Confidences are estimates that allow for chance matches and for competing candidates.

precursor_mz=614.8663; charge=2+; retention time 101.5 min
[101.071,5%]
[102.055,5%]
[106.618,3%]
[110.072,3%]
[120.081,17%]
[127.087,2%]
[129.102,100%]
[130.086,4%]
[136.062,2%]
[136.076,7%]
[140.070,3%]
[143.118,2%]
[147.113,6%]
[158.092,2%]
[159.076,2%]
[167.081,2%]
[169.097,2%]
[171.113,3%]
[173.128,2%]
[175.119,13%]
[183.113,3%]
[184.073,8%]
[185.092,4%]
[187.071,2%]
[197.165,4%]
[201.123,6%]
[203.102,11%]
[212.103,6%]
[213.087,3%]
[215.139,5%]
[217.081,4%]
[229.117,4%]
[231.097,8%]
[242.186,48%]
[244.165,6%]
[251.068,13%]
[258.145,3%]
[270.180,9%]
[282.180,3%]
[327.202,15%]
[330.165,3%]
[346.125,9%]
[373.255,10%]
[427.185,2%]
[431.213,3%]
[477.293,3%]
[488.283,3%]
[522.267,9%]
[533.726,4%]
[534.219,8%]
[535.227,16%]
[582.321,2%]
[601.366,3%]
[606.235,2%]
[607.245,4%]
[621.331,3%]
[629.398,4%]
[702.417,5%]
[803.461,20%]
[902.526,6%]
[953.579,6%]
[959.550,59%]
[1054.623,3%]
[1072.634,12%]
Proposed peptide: (cam)-VLGVTTLDVVR (0.85) / anything else (0.15)
Theoretical neutral mass: 1227.7187 Da; Share of listed intensity explained: 64%; Bond coverage: 9 of 10; Source protein: Malate dehydrogenase (D9Q98_004174, A0A9D4TRC9); Position in protein: 170-180; Residues the ladder does not order: none
Fragment assignments: a1 = 129.10; int. LG-CO = 143.12; y1-NH3 = 158.09; int. LG = 171.11; int. VT-CO = 173.13; y1 = 175.12; int. VT-H2O = 183.11; int. TT-H2O = 185.09; int. VT = 201.12; int. TT = 203.10; int. TL = 215.14; int. LD = 229.12; a2 = 242.19; int. GVT = 258.15; b2 = 270.18; b3 = 327.20; int. TLD = 330.17; y3 = 373.26; int. TTLD = 431.21; y4 = 488.28; y5 = 601.37; y6 = 702.42; y7 = 803.46; y8 = 902.53; y9 = 959.55; y10 = 1072.63

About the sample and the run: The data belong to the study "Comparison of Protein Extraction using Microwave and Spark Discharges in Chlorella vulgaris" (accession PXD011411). The specimen is from Chlorella vulgaris. Sample conditions: material: whole cells; treatment: spark discharge; extract: pellet; time: directly processed. Digest: trypsin. Fragmentation was carried out by HCD, with Q Exactive as the instrument.